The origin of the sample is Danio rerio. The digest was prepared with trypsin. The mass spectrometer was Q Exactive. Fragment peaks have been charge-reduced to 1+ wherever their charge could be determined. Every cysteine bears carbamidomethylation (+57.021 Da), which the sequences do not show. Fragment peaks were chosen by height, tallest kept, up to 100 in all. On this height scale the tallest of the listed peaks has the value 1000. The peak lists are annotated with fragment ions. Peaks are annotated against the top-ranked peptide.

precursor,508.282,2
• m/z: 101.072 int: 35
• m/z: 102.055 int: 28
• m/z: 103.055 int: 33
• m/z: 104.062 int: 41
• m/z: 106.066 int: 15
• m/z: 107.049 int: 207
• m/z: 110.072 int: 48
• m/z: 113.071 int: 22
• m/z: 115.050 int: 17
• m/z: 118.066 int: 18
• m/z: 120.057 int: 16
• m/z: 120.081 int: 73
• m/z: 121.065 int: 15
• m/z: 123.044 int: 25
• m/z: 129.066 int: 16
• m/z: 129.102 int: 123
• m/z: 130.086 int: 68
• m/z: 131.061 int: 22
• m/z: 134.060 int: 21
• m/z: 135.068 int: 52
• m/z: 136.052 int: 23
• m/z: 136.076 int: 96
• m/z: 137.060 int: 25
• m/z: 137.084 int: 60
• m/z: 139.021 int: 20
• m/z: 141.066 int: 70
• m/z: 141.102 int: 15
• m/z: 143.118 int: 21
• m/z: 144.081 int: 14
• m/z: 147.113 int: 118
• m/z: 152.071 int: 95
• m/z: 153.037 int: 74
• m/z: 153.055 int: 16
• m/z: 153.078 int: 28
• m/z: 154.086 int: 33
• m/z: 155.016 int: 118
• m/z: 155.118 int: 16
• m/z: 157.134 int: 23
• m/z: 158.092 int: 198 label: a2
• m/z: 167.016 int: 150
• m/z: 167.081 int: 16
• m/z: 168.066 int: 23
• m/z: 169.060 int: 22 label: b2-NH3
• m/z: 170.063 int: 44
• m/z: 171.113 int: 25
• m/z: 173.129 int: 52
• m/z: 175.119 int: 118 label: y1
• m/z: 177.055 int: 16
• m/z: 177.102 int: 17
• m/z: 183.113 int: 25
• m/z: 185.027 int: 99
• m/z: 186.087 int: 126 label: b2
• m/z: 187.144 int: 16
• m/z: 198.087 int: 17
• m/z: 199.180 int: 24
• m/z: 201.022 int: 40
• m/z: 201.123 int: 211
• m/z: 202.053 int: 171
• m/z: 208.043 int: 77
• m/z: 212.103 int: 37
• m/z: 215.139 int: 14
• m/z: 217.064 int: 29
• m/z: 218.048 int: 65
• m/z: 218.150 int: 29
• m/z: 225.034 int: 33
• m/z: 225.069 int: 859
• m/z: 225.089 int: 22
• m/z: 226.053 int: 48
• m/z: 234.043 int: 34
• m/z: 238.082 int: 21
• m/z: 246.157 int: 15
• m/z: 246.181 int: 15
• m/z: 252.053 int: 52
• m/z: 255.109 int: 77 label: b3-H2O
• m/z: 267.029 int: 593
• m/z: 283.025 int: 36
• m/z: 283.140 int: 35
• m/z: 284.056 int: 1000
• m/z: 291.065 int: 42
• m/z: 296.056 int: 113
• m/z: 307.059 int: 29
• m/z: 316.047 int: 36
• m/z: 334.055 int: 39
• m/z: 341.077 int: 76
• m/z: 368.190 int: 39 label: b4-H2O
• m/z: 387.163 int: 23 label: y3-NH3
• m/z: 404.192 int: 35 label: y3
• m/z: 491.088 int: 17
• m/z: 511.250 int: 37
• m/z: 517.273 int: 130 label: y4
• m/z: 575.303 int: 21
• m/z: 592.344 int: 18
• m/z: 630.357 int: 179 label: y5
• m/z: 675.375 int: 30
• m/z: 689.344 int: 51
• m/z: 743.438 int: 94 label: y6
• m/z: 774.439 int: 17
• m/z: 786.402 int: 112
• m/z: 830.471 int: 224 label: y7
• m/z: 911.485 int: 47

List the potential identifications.
NASLLINDR
Match probability: 99%

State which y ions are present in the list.
y1, y3, y4, y5, y6 and y7.